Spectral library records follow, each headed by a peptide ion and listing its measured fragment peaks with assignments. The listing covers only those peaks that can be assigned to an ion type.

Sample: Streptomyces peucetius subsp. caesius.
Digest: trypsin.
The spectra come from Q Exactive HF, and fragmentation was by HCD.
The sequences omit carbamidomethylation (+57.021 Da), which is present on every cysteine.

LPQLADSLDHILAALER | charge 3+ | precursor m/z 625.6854
175.119  0.35 = y1
183.149  0.22 = a2
211.144  0.14 = b2
226.118  0.55 = internal-PQ
339.201  0.29 = b3
488.286  0.20 = y4
559.320  0.60 = y5
619.348  0.18 = y11++
672.401  1.00 = y6
712.378  0.20 = y13++
768.925  0.31 = y14++
785.483  0.44 = y7
922.539  0.20 = y8
1037.588  0.20 = y9
Conf.: near certain, 99%

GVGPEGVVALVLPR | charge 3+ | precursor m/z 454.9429
129.103  1.00 = a2
155.081  0.18 = internal-GP
157.097  0.14 = b2
158.092  0.12 = y1-NH3
175.119  0.48 = y1
183.149  0.37 = internal-LP-CO
185.165  0.38 = internal-LV-CO
211.145  0.32 = internal-LP
213.161  0.14 = internal-LV
227.103  0.15 = internal-PE
255.146  0.34 = y2-NH3
272.171  0.54 = y2
284.124  0.15 = internal-GPE
284.196  0.18 = internal-VAL
341.145  0.44 = internal-GPEG
385.255  0.50 = y3
484.323  0.97 = y4
578.296  0.22 = b7-H2O
597.409  0.52 = y5
668.444  0.54 = y6
767.507  0.29 = y7
Conf.: near certain, 99%

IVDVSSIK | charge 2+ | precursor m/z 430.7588
72.081  0.23 = Imm-V
84.082  0.01 = Imm-K-NH3
86.097  1.00 = Imm-L/I
129.103  0.04 = y1-H2O
130.087  0.02 = y1-NH3
147.113  0.07 = y1
185.165  0.45 = a2
187.108  0.04 = internal-VS
213.160  0.08 = b2
215.103  0.06 = internal-VD
260.197  0.04 = y2
328.185  0.02 = b3
347.227  0.04 = y3
389.165  0.03 = internal-DVSS
434.261  0.08 = y4
533.328  0.05 = y5
648.356  0.17 = y6
747.421  0.05 = y7
Conf.: near certain, 99%

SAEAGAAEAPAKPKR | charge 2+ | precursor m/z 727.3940
131.081  0.27 = a2
159.077  0.62 = b2
175.120  0.32 = y1
201.087  0.34 = internal-AE
288.118  0.41 = b3
400.267  0.51 = y3
696.450  1.00 = y6
767.489  0.67 = y7
967.568  0.88 = y9
1095.631  0.58 = y11
Conf.: near certain, 99%

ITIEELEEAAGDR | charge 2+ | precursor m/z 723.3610
158.093  0.10 = y1-NH3
175.119  0.62 = y1
187.144  0.91 = a2
197.129  0.56 = b2-H2O
215.139  0.87 = b2
243.134  0.43 = internal-IE
259.093  0.23 = internal-EE
310.213  0.30 = b3-H2O
347.168  0.28 = y3
354.168  0.11 = internal-IEE-H2O
372.178  0.32 = internal-IEE
418.206  0.24 = y4
473.221  0.11 = internal-TIEE
489.244  0.42 = y5
600.277  0.10 = y6-H2O
618.285  0.49 = y6
747.327  0.82 = y7
860.410  0.74 = y8
971.446  0.18 = y9-H2O
989.453  0.75 = y9
1100.481  0.22 = y10-H2O
1118.498  1.00 = y10
1231.581  0.45 = y11
1332.622  0.19 = y12
Conf.: near certain, 99%